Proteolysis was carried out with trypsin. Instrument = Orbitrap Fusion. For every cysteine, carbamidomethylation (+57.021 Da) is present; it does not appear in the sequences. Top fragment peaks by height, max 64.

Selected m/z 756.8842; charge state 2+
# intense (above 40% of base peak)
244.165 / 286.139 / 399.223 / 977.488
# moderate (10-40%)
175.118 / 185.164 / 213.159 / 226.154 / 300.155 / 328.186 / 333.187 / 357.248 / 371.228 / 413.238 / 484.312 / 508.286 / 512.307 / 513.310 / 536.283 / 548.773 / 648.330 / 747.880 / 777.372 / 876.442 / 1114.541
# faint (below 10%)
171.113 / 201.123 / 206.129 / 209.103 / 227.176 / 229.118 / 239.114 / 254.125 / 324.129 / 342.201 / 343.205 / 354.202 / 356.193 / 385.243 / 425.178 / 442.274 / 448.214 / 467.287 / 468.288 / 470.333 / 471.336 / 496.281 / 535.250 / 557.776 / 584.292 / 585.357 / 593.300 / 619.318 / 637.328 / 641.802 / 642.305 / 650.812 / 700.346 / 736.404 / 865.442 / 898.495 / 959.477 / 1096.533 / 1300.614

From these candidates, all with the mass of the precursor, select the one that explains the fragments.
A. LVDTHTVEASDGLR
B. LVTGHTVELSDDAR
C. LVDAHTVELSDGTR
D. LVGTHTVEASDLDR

Answer: C

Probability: 0.99
Marked peaks: [(399.223, "b4"), (977.488, "y9"), (286.139, "internal VDA"), (333.187, "y3"), (371.228, "a4"), (876.442, "y8"), (777.372, "y7"), (548.773, "y10-H2O^2"), (747.880, "precursor-H2O^2"), (1114.541, "y10"), (185.164, "a2"), (328.186, "b3"), (648.330, "y6"), (213.159, "b2"), (175.118, "y1"), (508.286, "a5"), (536.283, "b5"), (557.776, "y10^2"), (201.123, "internal TV"), (637.328, "b6"), (209.103, "internal AH"), (584.292, "y11-H2O^2"), (593.300, "y11^2"), (650.812, "y12^2"), (535.250, "y5"), (642.305, "y12-NH3^2"), (641.802, "y12-H2O^2"), (324.129, "internal DAH"), (700.346, "y13^2"), (1300.614, "y12"), (239.114, "internal HT"), (959.477, "y9-H2O"), (229.118, "internal VE"), (1096.533, "y10-H2O"), (342.201, "internal VEL"), (448.214, "y4"), (425.178, "internal DAHT"), (736.404, "b7"), (865.442, "b8")]